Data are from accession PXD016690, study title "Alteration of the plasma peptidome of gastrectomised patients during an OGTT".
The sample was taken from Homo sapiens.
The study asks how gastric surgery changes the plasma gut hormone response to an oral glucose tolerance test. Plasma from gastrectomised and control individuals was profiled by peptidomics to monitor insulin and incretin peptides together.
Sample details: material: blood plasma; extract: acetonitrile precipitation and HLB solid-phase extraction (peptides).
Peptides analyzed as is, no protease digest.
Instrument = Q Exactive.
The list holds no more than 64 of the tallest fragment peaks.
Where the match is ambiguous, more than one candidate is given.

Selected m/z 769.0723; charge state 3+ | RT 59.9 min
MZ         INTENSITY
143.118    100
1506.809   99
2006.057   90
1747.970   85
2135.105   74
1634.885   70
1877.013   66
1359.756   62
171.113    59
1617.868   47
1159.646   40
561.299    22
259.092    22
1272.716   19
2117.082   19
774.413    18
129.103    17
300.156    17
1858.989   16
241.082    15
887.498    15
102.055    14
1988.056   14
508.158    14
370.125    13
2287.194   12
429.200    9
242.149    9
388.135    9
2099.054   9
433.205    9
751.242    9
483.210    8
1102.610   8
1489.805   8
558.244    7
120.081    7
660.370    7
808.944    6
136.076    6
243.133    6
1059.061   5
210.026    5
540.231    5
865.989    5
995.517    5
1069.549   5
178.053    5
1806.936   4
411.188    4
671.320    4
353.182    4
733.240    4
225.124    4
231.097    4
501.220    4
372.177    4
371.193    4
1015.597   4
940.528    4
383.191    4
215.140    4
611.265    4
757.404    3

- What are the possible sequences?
  GLEEELQFSLGSKINVKVGGNS, probability 0.99

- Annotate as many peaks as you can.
  433.205 [y5] | 561.299 [y6] | 660.370 [y7] | 774.413 [y8] | 887.498 [y9] | 1015.597 [y10] | 1102.610 [y11] | 1159.646 [y12] | 1272.716 [y13] | 1359.756 [y14] | 1506.809 [y15] | 1634.885 [y16] | 1747.970 [y17] | 1877.013 [y18] | 2006.057 [y19] | 2135.105 [y20] | 171.113 [b2] | 300.156 [b3] | 429.200 [b4] | 558.244 [b5] | 671.320 [b6] | 1489.805 [y15-NH3] | 1617.868 [y16-NH3] | 808.944 [y16-H2O 2+] | 865.989 [y17-NH3 2+] | 1858.989 [y18-H2O] | 1988.056 [y19-H2O] | 2117.082 [y20-H2O] | 1059.061 [y20-H2O 2+] | 411.188 [b4-H2O] | 540.231 [b5-H2O] | 757.404 [b14-H2O 2+] | 143.118 [a2] | 215.140 [LE-CO internal] | 225.124 [LE-H2O internal] | 231.097 [EE-CO internal] | 241.082 [EE-H2O internal] | 242.149 [LQ internal] | 243.133 [LE internal] | 259.092 [EE internal] | 353.182 [ELQ-H2O internal] | 370.125 [EEE-H2O internal] | 371.193 [ELQ internal] | 372.177 [LEE internal] | 388.135 [EEE internal] | 501.220 [LEEE internal] | 102.055 [E immonium] | 120.081 [F immonium]

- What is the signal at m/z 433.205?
  The peak at m/z 433.205 comes from y5, that is, the last 5 residues (VGGNS), charge 1+.

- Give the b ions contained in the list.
  b2, b3, b4, b5 and b6.